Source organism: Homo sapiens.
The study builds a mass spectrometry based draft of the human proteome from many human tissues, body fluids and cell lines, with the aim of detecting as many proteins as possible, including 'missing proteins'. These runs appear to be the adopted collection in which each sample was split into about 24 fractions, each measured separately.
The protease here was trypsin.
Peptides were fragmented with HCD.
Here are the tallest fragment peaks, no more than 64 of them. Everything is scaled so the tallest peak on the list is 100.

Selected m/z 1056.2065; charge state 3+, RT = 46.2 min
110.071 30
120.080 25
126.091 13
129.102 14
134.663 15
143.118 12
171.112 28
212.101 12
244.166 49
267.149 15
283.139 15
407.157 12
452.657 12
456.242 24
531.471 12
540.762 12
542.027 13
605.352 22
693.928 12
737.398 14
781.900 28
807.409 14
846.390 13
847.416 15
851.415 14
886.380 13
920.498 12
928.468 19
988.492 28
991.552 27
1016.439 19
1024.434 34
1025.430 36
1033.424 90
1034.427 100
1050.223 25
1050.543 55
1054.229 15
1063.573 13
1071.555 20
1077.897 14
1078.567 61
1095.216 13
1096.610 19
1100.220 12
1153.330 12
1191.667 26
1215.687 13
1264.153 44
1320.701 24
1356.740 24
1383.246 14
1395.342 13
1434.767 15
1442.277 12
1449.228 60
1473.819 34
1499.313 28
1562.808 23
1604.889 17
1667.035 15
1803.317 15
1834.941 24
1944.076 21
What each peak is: 605.35 is y5, 807.41 is y7 +SD, 920.50 is y8 +L, 991.55 is y9 +A, 1078.57 is y10 +S, 1191.67 is y11 +L, 737.40 is y14 2+ +PNA, 1449.23 is y28 2+, 171.11 is b1 +[Acetyl]-K, 456.24 is b4 +VAD, 1096.61 is b11, 1562.81 is b15, 781.90 is b15 2+, 847.42 is b16 2+ +M, 988.49 is b19 2+ +PNA, 129.10 is y1-H2O, 267.15 is y2-NH3, 851.42 is y16-H2O 2+, 143.12 is a1, 1050.54 is prec-NH3 3+, 283.14 is PNA internal, 110.07 is immonium H
Match: [Acetyl]-KVADALTNAVAHVDDMPNALSALSDLHAHK (probable, 90%)
Mods: acetylation on the N-terminus | Elemental formula: C136H220N40O45S | Theoretical neutral mass: 3165.5877 Da | Intensity explained: 37% | Backbone bonds with an ion: 12 of 29 | Protein match: Hemoglobin subunit alpha (HBA1, P69905) | Neutral mass: 3165.598 Da